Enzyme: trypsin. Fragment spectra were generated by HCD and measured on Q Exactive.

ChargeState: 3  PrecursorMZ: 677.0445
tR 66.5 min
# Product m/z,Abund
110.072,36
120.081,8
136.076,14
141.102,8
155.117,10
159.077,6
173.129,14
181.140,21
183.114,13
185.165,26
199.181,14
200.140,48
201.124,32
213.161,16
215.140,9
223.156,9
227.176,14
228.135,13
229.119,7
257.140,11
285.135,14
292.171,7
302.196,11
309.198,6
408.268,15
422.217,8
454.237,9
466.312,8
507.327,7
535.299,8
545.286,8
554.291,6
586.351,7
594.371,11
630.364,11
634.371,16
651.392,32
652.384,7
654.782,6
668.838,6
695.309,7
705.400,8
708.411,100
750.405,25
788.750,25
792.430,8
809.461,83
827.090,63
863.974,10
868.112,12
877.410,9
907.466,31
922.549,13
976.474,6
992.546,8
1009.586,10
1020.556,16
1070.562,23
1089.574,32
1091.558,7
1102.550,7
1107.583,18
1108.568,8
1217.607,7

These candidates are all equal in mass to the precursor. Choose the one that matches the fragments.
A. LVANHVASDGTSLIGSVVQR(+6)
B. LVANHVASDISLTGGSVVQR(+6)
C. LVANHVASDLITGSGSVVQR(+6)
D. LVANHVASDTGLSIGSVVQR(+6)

B, that is, LVANHVASDISLTGGSVVQR(+6).

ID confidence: almost certain
Peak annotations:
y1+ +R(+6): 181.140
y2+ +Q: 309.198
y3+ +V: 408.268
y5+ +SV: 594.371
y6+ +G: 651.392
y7+ +G: 708.411
y8+ +T: 809.461
y9+ +L: 922.549
y10+ +S: 1009.586
b2+ +LV: 213.161
b5+ +ANH: 535.299
b6+ +V: 634.371
b7+ +A: 705.400
b8+ +S: 792.430
b9+ +D: 907.466
b9++: 454.237
b10+ +I: 1020.556
b11+ +S: 1107.583
b11++: 554.291
y2-NH3+: 292.171
y10-NH3+: 992.546
b11-H2O+: 1089.574
b11-H2O++: 545.286
a2+: 185.165
int. AS: 159.077
int. IS-CO: 173.129
int. IS-H2O: 183.114
int. VQ-CO: 200.140
int. IS: 201.124
int. LT: 215.140
int. VQ: 228.135
int. DI: 229.119
int. VANH: 422.217
imm(H): 110.072